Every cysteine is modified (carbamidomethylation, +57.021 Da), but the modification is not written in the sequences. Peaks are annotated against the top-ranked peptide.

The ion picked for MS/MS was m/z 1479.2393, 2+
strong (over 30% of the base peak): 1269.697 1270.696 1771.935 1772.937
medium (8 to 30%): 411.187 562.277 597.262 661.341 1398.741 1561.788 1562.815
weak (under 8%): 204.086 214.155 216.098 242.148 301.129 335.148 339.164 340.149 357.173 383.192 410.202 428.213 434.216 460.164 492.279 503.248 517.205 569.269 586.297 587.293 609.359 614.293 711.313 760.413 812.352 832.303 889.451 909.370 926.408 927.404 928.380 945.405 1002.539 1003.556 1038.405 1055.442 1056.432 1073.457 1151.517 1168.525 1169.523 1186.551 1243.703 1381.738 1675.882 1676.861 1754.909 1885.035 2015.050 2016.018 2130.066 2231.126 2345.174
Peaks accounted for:
y2	335.148
y3	434.216
y4	562.277
y5	661.341
y6	760.413
y7	889.451
y8	1002.539
y11	1269.697
y12	1398.741
y13	1561.788
y15	1771.935
y16	1885.035
b2	242.148
b3	357.173
b4	428.213
b5	614.293
b9	1073.457
b10	1186.551
y12-NH3	1381.738
y15-NH3	1754.909
b3-H2O	339.164
b3-NH3	340.149
b4-H2O	410.202
b4-NH3	411.187
b5-NH3	597.262
b6-NH3	711.313
b7-NH3	812.352
b8-H2O	926.408
b9-H2O	1055.442
b9-NH3	1056.432
b10-H2O	1168.525
b10-NH3	1169.523
a2	214.155
a5	586.297
internal NT	216.098
internal WN	301.129
internal NTDE	460.164
internal PIYE	503.248
internal WNTD	517.205
internal PGLLEV	609.359
y11 iso1	1270.696
y15 iso1	1772.937
Best match: QIDAWNTDELPIYEPGLLEVVQVCR
Assignment confidence: 0.99
Molecular formula: C132H205N33O42S
Monoisotopic mass: 2956.4641 Da
Precursor error: -0.0 ppm
Explained intensity: 85%
Bonds covered: 16 of 24
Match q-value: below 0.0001
Order not fixed by the main ion series: Q1-I2, N6-E9, P11-I12, P15-L17, C24-R25

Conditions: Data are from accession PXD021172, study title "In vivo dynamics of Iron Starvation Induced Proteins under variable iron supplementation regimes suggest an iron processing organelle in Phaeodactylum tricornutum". The sample was prepared from Phaeodactylum tricornutum. Experimental condition: material: cells. Digestion: trypsin. Instrument: Q Exactive Plus.